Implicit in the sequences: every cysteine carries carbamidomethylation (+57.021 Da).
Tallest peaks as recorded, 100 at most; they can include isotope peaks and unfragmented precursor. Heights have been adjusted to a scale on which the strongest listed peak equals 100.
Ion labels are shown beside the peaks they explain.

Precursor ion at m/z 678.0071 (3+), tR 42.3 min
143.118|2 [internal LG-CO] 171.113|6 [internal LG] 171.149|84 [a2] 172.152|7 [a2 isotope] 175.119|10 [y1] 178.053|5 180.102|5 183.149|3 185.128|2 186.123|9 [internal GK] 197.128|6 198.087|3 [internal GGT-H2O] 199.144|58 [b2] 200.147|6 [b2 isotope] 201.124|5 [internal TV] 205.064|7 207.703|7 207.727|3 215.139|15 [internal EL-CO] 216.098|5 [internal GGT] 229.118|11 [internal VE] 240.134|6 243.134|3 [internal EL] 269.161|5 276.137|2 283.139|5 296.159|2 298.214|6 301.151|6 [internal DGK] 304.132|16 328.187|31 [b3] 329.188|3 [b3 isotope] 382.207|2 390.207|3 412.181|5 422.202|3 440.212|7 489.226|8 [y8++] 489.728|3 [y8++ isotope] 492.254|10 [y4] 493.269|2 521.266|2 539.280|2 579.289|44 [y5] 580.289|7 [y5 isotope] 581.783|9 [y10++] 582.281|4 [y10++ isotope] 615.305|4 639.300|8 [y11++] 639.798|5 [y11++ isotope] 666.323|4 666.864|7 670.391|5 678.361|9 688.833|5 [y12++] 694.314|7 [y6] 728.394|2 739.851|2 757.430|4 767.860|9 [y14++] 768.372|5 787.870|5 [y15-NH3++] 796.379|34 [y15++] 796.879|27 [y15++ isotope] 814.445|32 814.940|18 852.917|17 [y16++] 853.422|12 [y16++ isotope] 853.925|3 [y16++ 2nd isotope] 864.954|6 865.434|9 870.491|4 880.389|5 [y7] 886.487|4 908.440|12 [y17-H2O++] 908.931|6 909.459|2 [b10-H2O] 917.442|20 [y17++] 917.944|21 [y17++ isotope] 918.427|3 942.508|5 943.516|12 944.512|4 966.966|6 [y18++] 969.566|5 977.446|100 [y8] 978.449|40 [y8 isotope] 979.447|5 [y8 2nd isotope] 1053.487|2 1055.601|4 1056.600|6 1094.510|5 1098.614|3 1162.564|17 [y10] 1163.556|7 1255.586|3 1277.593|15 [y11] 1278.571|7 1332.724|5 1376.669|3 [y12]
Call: VVELGGTVDGKPWDSPYGR (99%)
Mods: none
Monoisotopic mass: 2031.0062 Da
Precursor mass error: -3.3 ppm
Bond coverage: 14 of 18
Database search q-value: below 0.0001
Protein: Glyoxalase/bleomycin resistance protein/dioxygenase (RAM_04710, A0A9R0U6B1)
Position in protein: 220-238
Observed mass: 2030.999 Da
Further peaks fit a co-eluting peptide: M[Oxidation]GVTPPTPHEVLSPGELVR (3+, m/z 678.02): b2 205.064, b3 304.132, y6 670.391, y9 969.566, y10 1098.614, y12 1332.724

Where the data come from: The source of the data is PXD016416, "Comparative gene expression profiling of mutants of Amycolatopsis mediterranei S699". Organism: Amycolatopsis mediterranei S699. Conditions of this sample: material: cells. The enzyme used for digestion was trypsin. Acquired on Q Exactive.